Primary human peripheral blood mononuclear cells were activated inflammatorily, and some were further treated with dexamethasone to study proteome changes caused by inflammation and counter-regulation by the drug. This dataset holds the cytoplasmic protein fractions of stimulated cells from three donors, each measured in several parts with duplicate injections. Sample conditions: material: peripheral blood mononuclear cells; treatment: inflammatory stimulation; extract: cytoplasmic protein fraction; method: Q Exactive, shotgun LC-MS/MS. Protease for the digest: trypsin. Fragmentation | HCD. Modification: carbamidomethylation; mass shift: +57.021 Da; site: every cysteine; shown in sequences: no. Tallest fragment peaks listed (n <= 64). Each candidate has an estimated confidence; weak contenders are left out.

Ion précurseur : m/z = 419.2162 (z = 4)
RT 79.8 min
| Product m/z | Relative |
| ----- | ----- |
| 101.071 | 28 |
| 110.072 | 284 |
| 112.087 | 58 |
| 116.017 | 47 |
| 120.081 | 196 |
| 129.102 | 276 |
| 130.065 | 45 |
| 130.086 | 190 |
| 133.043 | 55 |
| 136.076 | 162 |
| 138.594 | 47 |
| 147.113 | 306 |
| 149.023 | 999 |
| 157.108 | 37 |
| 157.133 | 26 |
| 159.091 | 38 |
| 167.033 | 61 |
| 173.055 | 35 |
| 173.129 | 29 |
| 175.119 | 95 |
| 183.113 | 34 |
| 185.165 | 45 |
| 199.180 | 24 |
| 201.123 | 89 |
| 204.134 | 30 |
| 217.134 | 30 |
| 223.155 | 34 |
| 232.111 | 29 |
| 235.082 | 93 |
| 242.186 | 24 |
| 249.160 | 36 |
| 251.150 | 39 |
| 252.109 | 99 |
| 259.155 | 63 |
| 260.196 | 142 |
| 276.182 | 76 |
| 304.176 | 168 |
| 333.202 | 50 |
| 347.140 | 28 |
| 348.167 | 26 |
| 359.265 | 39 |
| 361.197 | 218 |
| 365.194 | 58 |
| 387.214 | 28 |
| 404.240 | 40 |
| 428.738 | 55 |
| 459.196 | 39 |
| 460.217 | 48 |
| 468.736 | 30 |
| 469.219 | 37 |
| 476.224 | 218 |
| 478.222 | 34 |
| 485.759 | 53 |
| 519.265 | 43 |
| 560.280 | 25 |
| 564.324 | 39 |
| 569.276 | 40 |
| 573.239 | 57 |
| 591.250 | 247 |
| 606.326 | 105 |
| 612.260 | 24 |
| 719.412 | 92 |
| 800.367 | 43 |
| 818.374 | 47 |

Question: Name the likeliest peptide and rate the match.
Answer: RFGDDLNHISCVIK
ID confidence: confident

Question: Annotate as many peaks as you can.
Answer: [(147.113, "y1"), (110.072, "immonium H"), (129.102, "y1-H2O"), (591.250, "b5"), (361.197, "b3"), (476.224, "b4"), (120.081, "immonium F"), (130.086, "y1-NH3"), (304.176, "b2"), (260.196, "y2"), (606.326, "y5"), (252.109, "int NH"), (719.412, "y6"), (201.123, "int IS"), (276.182, "a2"), (365.194, "int LNH"), (112.087, "immonium R-NH3"), (573.239, "b5-H2O"), (133.043, "immonium C(cam)"), (428.738, "y7(2+)"), (485.759, "y8(2+)"), (333.202, "a3"), (818.374, "b7"), (800.367, "b7-H2O"), (569.276, "b10-H2O(2+)"), (459.196, "b4-NH3"), (251.150, "int HI"), (359.265, "y3"), (469.219, "b8-H2O(2+)"), (173.055, "int GD"), (478.222, "b8(2+)"), (223.155, "int HI-CO"), (183.113, "int IS-H2O"), (173.129, "int IS-CO"), (347.140, "int SCV"), (242.186, "y2-H2O")]